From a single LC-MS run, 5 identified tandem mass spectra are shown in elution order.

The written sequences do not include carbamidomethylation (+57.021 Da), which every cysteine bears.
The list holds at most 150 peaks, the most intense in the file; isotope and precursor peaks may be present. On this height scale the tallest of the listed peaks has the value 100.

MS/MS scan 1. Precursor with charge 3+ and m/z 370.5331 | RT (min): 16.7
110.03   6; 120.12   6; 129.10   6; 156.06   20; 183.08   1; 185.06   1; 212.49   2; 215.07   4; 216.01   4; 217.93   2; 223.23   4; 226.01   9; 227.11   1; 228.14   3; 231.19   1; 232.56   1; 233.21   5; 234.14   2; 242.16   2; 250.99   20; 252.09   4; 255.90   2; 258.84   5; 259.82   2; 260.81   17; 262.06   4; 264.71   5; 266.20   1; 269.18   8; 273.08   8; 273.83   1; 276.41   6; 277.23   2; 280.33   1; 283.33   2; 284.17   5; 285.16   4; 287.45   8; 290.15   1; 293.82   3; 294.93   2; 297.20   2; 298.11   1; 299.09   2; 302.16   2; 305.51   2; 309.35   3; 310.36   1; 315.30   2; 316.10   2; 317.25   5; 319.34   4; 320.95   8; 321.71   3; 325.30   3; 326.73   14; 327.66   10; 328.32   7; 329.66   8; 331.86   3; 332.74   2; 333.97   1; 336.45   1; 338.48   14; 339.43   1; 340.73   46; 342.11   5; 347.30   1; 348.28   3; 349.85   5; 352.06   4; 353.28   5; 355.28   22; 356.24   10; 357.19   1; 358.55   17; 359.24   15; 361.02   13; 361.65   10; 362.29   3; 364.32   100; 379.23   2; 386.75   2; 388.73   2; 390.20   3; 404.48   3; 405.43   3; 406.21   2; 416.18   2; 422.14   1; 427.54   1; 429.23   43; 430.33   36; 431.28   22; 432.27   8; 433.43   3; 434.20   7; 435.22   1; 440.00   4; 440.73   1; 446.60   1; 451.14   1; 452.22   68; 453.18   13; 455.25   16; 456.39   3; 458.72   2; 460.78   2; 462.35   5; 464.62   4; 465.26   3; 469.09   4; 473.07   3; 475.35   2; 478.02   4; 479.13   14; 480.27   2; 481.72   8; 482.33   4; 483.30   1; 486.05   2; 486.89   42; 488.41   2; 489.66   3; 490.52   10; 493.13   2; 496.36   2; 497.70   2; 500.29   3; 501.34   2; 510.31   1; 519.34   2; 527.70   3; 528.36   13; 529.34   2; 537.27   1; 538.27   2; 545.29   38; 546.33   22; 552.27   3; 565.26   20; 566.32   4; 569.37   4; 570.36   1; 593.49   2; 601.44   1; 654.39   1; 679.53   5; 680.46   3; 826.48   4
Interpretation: HLSNINFKH (0.99)
Precursor error: -0.3 ppm
Matched intensity: 25%
Bond coverage: 7 of 8
Precursor neutral mass: 1108.577 Da
Peak labels: [(452.22, "b4"), (486.89, "y8++"), (545.29, "y4"), (431.28, "y3"), (565.26, "b5"), (156.06, "y1"), (453.18, "b4 isotope"), (329.66, "y5++"), (273.08, "y4++"), (432.27, "y3 isotope"), (120.12, "immonium F"), (284.17, "y2"), (566.32, "b5 isotope"), (826.48, "b7"), (386.75, "y6++")]

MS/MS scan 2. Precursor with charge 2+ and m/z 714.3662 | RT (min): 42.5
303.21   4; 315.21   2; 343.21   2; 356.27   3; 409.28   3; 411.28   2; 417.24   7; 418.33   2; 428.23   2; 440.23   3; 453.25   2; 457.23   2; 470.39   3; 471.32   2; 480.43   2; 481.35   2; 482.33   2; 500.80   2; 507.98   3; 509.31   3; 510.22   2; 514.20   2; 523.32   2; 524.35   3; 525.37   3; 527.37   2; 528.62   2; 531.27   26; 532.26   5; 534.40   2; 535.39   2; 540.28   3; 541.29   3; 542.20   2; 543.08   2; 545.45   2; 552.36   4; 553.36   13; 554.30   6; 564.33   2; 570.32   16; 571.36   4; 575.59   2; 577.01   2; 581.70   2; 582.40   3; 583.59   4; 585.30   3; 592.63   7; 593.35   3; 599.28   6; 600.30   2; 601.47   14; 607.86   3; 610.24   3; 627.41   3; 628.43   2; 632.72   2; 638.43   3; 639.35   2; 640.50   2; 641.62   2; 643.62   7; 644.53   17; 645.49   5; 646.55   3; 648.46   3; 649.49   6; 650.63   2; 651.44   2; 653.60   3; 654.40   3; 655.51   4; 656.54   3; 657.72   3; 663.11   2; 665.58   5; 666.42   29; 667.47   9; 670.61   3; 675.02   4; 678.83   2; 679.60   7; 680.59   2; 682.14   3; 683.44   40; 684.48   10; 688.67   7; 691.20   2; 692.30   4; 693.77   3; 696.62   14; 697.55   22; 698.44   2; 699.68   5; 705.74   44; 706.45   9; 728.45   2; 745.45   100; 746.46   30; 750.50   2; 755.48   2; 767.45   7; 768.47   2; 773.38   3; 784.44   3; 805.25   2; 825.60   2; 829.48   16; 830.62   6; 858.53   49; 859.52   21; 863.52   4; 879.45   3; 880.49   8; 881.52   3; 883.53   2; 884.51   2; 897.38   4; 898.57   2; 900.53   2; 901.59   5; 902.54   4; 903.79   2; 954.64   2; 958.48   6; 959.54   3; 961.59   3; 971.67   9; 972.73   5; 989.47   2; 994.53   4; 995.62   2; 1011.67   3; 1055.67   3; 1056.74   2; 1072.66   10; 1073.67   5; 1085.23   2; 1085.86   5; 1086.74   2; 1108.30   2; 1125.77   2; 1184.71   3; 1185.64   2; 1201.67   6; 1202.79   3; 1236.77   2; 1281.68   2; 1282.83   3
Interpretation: LLENENALNNQR (0.99)
Precursor error: +1.0 ppm
Matched intensity: 25%
Bond coverage: 8 of 11
Precursor neutral mass: 1426.718 Da
Peak labels: [(705.74, "precursor-H2O++"), (531.27, "y4"), (644.53, "y5"), (829.48, "y7"), (601.47, "y10++"), (1072.66, "y9"), (880.49, "b8-NH3"), (417.24, "y3"), (767.45, "b7-NH3"), (830.62, "y7 isotope"), (1201.67, "y10"), (599.28, "b5"), (958.48, "y8"), (1073.67, "y9 isotope"), (645.49, "y5 isotope"), (532.26, "y4 isotope"), (303.21, "y2"), (994.53, "b9-NH3"), (1202.79, "y10 isotope"), (881.52, "b8-NH3 isotope"), (959.54, "y8 isotope"), (627.41, "y5-NH3"), (582.40, "b5-NH3"), (784.44, "b7"), (470.39, "b4"), (356.27, "b3"), (768.47, "b7-NH3 isotope"), (995.62, "b9-NH3 isotope"), (418.33, "y3 isotope"), (600.30, "b5 isotope")]

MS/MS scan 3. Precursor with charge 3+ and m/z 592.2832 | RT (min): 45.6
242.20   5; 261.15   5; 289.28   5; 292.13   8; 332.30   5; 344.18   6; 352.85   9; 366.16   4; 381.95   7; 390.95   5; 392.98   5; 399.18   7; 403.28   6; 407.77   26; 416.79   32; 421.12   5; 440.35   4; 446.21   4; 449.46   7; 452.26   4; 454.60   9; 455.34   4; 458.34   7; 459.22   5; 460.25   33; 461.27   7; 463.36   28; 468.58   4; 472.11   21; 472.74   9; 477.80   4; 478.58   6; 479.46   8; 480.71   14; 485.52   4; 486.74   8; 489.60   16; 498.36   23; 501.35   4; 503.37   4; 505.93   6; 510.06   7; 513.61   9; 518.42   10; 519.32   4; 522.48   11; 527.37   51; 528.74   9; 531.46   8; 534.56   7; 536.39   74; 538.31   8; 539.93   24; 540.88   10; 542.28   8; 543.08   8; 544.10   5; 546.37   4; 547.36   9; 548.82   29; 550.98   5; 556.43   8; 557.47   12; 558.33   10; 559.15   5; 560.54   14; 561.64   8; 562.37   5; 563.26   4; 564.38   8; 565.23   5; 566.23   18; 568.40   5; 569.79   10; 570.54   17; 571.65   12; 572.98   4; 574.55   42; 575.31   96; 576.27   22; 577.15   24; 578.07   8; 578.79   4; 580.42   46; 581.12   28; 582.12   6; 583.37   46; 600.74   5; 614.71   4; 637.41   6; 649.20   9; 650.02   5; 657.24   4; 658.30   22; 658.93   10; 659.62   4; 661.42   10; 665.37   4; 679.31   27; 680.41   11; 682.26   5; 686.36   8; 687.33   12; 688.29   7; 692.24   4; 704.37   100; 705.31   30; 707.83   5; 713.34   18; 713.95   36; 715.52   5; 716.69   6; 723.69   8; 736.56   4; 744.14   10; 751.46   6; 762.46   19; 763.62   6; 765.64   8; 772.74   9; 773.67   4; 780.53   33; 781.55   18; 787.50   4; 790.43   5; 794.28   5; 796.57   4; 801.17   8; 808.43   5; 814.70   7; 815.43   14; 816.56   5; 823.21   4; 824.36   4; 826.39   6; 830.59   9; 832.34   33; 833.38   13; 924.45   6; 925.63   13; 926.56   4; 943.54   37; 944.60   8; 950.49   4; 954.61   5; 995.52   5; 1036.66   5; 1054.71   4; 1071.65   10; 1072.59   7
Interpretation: LDHITVTYQEDGNNR (0.99)
Precursor error: -0.2 ppm
Matched intensity: 44%
Bond coverage: 11 of 14
Precursor neutral mass: 1773.828 Da
Peak labels: [(704.37, "y6"), (575.31, "y5"), (536.39, "b9++"), (527.37, "b9-H2O++"), (580.42, "b5"), (943.54, "b8"), (780.53, "b7"), (460.25, "y4"), (832.34, "y7"), (416.79, "y7++"), (548.82, "y9++"), (463.36, "b8-H2O++"), (498.36, "y8++"), (576.27, "y5 isotope"), (658.30, "b11++"), (762.46, "b7-H2O"), (781.55, "b7 isotope"), (815.43, "y7-NH3"), (833.38, "y7 isotope"), (744.14, "b13++"), (661.42, "b6-H2O"), (1071.65, "b9"), (352.85, "y6++"), (801.17, "b14++"), (944.60, "b8 isotope"), (1072.59, "b9 isotope"), (763.62, "b7-H2O isotope"), (403.28, "y3"), (562.37, "b5-H2O"), (816.56, "y7-NH3 isotope"), (995.52, "y8"), (289.28, "y2"), (366.16, "b3")]

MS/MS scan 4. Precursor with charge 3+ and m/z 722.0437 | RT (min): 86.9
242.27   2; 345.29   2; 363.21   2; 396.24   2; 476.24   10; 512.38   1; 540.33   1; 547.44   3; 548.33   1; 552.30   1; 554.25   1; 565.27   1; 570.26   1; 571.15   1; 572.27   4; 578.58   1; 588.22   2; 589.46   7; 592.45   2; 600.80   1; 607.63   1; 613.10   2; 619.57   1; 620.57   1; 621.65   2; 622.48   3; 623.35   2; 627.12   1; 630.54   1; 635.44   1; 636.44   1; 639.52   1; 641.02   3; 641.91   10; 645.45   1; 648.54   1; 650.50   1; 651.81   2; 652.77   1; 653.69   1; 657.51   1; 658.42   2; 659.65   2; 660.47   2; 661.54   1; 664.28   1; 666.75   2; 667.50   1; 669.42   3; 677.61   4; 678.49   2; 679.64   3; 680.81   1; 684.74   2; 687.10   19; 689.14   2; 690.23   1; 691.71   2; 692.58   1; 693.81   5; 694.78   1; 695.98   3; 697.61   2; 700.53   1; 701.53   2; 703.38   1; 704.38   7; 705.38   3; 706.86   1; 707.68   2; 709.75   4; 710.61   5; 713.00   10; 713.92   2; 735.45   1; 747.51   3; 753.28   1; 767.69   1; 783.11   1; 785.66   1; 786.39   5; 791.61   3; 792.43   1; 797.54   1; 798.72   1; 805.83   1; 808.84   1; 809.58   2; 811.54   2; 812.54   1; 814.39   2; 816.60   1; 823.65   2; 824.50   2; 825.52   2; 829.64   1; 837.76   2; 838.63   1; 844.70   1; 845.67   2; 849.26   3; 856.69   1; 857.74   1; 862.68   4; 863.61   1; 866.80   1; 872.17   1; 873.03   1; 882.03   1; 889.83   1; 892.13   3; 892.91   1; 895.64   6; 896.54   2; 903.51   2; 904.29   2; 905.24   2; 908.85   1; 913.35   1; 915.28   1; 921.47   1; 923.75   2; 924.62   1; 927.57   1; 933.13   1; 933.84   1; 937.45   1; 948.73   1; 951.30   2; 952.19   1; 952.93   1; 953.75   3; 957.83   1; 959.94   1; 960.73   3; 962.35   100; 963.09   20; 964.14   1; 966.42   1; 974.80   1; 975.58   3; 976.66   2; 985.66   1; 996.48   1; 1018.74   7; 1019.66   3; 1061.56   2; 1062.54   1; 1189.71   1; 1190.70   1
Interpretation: KIPEDLDYSKIDSLATEAR (0.99)
Precursor error: +1.5 ppm
Matched intensity: 38%
Bond coverage: 11 of 18
Precursor neutral mass: 2163.109 Da
Peak labels: [(962.35, "y17++"), (476.24, "y4"), (641.91, "y17+++"), (1018.74, "y18++"), (895.64, "b16++"), (862.68, "y8"), (677.61, "y12++"), (709.75, "b12++"), (547.44, "y5"), (849.26, "y15++"), (747.51, "y7"), (975.58, "y9"), (791.61, "y14++"), (811.54, "b7"), (548.33, "y5 isotope"), (863.61, "y8 isotope"), (812.54, "b7 isotope")]

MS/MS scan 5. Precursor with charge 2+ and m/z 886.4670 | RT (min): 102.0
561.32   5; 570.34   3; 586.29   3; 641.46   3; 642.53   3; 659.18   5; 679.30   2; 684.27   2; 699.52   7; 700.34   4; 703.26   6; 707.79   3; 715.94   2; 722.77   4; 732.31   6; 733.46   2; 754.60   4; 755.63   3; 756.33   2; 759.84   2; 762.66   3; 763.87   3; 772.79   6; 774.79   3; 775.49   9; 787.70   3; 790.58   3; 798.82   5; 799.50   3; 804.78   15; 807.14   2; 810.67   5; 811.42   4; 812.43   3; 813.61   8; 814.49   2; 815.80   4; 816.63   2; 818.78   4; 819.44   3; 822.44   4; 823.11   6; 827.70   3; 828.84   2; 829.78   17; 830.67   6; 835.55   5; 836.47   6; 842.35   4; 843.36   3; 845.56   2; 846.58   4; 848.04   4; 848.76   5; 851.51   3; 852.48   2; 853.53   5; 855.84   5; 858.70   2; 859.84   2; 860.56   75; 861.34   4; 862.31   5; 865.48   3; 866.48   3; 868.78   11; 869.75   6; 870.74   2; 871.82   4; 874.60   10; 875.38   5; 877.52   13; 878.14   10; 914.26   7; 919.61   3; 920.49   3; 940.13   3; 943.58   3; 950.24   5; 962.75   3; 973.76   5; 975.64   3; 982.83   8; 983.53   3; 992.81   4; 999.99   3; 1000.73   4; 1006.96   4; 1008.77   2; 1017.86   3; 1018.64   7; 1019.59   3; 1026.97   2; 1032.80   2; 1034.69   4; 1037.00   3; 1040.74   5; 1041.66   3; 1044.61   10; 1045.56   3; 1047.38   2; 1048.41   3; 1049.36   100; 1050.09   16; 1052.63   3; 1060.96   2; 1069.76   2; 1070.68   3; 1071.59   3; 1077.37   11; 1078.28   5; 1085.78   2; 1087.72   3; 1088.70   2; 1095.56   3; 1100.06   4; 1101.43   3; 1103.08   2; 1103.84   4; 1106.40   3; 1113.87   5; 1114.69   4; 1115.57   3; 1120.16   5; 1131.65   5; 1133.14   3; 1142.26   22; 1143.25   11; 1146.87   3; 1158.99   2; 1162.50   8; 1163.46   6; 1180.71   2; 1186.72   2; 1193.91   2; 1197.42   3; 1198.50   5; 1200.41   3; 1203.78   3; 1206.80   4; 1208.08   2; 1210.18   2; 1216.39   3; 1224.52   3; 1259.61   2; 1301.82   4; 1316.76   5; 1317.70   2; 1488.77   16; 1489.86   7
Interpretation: DIIEDVNKIYGLDHK (0.90)
Precursor error: +2.4 ppm
Matched intensity: 7%
Bond coverage: 4 of 14
Precursor neutral mass: 1770.919 Da
Peak labels: [(1488.77, "b13"), (877.52, "precursor-H2O++"), (813.61, "b14++"), (1489.86, "b13 isotope"), (732.31, "y6"), (586.29, "b5"), (733.46, "y6 isotope")]

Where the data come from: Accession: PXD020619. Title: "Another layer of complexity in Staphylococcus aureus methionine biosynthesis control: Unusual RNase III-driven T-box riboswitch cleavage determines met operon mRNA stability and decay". The sample derives from Staphylococcus aureus subsp. aureus str. Newman. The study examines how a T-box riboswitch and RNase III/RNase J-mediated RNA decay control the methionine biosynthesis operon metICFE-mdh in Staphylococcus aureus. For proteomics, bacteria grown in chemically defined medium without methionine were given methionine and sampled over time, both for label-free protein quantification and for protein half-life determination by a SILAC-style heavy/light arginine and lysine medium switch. Conditions of this sample: strain: Newman; material: cells; medium: chemically defined medium without methionine; treatment: methionine addition after methionine deprivation; dose: 10 mM methionine; time: 240 min after methionine addition; method: Orbitrap Elite, label-free. Proteolytic enzyme: trypsin. The fragmentation method was CID. Fragment tolerance: 0.5 m/z.